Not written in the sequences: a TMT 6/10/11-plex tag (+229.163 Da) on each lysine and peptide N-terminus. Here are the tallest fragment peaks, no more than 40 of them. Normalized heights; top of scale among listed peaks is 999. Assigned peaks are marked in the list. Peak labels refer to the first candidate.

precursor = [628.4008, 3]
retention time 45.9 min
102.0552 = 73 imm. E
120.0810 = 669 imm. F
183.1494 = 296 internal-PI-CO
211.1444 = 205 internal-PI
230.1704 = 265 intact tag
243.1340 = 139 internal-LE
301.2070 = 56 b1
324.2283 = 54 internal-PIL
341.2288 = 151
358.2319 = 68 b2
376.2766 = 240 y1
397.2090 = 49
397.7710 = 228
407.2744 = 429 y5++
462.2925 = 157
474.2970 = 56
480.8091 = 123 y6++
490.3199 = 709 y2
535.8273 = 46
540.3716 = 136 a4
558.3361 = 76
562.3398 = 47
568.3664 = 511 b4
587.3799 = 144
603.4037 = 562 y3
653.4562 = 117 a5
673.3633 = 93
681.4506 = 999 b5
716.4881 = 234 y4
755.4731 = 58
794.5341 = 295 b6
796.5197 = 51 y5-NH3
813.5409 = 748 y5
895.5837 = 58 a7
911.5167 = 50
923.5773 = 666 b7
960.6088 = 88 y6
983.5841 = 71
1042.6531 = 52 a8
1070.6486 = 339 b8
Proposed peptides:
#1 AGPILLEFPLLNK (99%)
Modifications: only the fixed ones | Chemical formula: C85[13C]8H153N17[15N]2O21 | Calculated monoisotopic mass: 1882.1698 Da | Explained intensity: 87% | Specificity: one end was not made by the enzyme | Residues the ladder does not order: P3-I4

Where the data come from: The proteins underwent trypsin digestion. Spectra were acquired by HCD fragmentation.